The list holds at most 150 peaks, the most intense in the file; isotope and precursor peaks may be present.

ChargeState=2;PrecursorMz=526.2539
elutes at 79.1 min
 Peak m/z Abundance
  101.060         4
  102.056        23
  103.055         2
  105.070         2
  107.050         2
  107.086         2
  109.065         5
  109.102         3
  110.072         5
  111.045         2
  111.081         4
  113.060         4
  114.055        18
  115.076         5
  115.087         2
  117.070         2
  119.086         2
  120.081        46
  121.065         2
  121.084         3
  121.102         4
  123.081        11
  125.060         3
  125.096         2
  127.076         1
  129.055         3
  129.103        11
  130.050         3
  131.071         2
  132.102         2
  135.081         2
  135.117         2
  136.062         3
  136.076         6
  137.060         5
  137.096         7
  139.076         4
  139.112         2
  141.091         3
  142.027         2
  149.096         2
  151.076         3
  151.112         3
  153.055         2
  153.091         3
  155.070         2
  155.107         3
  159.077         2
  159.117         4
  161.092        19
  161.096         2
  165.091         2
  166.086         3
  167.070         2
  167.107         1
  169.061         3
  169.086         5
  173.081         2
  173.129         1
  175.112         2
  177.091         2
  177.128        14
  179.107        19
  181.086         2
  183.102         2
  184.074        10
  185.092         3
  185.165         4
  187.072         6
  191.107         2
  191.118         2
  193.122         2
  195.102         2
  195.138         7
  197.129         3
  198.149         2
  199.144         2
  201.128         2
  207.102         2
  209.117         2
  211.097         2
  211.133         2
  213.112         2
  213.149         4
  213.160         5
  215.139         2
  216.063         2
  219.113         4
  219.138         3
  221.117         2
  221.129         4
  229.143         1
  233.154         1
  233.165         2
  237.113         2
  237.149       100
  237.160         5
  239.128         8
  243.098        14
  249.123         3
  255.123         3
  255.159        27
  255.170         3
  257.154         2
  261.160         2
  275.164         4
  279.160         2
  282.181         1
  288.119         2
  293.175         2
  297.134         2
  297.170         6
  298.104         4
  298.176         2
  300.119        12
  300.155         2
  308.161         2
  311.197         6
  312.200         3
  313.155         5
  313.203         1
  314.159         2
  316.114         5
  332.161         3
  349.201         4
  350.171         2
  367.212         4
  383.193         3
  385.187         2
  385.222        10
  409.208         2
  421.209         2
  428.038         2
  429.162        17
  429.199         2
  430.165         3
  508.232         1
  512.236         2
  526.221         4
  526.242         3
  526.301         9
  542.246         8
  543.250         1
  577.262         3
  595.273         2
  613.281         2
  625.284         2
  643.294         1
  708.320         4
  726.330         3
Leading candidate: [+42.0106]-AEGEITTFAA (confidence 99%)
PTMs: acetylation on the N-terminus | Molecular formula: C46H70N10O18 | Calculated monoisotopic mass: 1050.4870 Da | Precursor mass error: +6.0 ppm | Share of listed intensity explained: 26% | Cleavages seen: 8 of 9 | Order taken from the database: none
What each peak is:
- 161.092: y2 +AA
- 308.161: y3 +F
- 409.208: y4 +T
- 114.055: b1 +[+42.0106]-A
- 243.098: b2 +E
- 300.119: b3 +G
- 429.162: b4 +E
- 542.246: b5 +I
- 643.294: b6 +T
- 625.284: b6-H2O
- 726.330: b7-H2O
- 298.104: int. EGE-H2O
- 300.155: int. GEI
- 316.114: int. EGE
- 332.161: int. TTF-H2O
- 350.171: int. TTF
- 421.209: int. TTFA
- 429.199: int. EGEI
- 102.056: imm E
- 120.081: imm F
- 121.084: imm F isotope
- 430.165: b4 isotope
- 543.250: b5 isotope

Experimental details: The sample comes from Mus musculus. Sample details: material: brain; strain: C57BL/KS; genotype: Lepr db/+; health: lean control; time: age 15 weeks. The peptides were not produced by a protease digestion step. The data were collected using HCD fragmentation.